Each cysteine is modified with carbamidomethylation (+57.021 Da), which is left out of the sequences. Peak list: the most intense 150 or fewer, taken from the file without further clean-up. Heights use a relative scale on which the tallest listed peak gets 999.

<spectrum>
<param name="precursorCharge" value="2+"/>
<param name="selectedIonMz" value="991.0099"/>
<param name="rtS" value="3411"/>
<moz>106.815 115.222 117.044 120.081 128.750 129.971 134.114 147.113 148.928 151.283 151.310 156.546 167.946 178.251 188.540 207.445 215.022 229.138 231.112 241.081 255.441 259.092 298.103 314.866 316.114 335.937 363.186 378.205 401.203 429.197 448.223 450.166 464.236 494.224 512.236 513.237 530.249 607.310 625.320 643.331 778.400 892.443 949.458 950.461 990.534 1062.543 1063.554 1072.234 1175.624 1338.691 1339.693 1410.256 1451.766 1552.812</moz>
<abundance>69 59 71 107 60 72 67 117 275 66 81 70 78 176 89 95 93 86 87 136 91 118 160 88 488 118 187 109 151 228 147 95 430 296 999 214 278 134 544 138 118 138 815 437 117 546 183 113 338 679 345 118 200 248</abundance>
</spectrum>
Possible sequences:
1. (ac)-TDGLTIYLIGNNTVTSEK, probability 85%
PTMs: acetylation on the N-terminus | Chemical formula: C86H141N21O32 | Intensity explained: 73% | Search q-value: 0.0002 | Neutral mass: 1980.005 Da | Order taken from the database: T1-D2, N12-V14, S16-E17
Ion assignments: 147.113 = y1 | 363.186 = y3 | 464.236 = y4 | 778.400 = y7 | 892.443 = y8 | 949.458 = y9 | 1062.543 = y10 | 1175.624 = y11 | 1338.691 = y12 | 1451.766 = y13 | 1552.812 = y14 | 259.092 = b2 | 316.114 = b3 | 429.197 = b4 | 530.249 = b5 | 643.331 = b6 | 241.081 = b2-H2O | 298.103 = b3-H2O | 512.236 = b5-H2O | 625.320 = b6-H2O | 401.203 = a4 | 378.205 = internal TIY | 513.237 = b5-H2O iso1 | 950.461 = y9 iso1 | 1063.554 = y10 iso1 | 1339.693 = y12 iso1

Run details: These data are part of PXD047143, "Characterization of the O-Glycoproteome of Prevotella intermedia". Organism: Prevotella intermedia ATCC 25611 = DSM 20706. Proteins were digested with trypsin. What were the spectra measured on? Orbitrap Fusion Lumos.